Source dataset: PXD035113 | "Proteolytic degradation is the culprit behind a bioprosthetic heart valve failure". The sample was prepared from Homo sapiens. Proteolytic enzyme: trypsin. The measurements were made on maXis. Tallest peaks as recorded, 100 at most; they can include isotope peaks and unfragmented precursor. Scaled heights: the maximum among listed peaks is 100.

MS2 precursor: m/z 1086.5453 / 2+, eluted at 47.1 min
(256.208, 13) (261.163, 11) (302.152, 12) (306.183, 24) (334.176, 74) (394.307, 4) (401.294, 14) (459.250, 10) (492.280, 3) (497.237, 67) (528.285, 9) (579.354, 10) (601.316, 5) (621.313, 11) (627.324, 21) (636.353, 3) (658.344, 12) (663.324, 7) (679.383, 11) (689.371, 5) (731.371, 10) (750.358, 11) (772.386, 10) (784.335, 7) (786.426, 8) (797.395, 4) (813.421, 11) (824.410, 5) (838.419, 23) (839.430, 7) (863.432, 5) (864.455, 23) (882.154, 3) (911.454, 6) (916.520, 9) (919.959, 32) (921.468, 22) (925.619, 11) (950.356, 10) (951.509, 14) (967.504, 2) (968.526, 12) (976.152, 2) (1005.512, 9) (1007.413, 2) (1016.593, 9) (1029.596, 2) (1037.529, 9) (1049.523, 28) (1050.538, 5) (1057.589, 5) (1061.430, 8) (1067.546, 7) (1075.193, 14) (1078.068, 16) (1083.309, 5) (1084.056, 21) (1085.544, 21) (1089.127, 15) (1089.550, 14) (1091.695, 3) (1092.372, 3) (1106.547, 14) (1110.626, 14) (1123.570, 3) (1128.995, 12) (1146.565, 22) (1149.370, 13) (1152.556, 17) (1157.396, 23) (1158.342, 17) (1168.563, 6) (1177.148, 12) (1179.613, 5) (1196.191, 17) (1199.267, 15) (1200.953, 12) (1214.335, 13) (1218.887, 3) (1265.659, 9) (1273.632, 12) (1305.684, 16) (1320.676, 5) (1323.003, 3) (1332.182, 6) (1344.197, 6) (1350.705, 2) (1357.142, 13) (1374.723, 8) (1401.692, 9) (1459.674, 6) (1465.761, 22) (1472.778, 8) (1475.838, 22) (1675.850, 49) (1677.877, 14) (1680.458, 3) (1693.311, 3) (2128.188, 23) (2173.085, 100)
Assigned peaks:
306.183: a2
334.176: b2
497.237: b3
621.313: y4
689.371: b5-H2O
750.358: y5
838.419: y13^2+
863.432: y6
911.454: y14-NH3^2+
919.959: y14^2+
967.504: y15-H2O^2+
1049.523: y7
1123.570: b9
1675.850: y13
Leading candidate: [Carbamidomethyl]-YIYPLDSLTWIEYWPR
Posterior probability: 0.75